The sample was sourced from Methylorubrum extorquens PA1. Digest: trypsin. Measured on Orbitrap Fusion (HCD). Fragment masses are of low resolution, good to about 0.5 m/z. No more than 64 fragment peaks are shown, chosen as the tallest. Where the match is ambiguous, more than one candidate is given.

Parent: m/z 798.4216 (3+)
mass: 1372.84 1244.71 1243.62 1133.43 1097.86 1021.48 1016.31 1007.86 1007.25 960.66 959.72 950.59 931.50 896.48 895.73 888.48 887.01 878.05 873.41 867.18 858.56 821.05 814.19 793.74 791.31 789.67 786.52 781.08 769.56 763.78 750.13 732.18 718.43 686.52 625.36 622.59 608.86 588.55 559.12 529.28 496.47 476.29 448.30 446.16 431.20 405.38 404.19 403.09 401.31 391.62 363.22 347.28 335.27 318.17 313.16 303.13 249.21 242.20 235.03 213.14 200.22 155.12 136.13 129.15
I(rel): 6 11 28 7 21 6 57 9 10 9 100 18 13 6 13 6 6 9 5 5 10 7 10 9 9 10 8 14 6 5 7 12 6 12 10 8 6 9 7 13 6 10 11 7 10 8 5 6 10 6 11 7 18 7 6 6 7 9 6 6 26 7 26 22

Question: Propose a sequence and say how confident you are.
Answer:
1. GAAYLGAGFTIKPTFEDHIGSLK (firm)

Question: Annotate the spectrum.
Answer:
ion	m/z
y3	347.28
y7	769.56
y11	1243.62
y11^2	622.59
y12^2	686.52
y14^2	793.74
y15^2	867.18
y16^2	895.73
y18^2	959.72
y19^2	1016.31
y20^2	1097.86
y20^3	732.18
y21^2	1133.43
b2	129.15
b3	200.22
b4	363.22
b5	476.29
y2-18	242.20
y18-18^2	950.59
y19-18^2	1007.25
a4	335.27
a5	448.30
imm Y	136.13
y11 M+1	1244.71

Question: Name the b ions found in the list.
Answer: b2, b3, b4 and b5.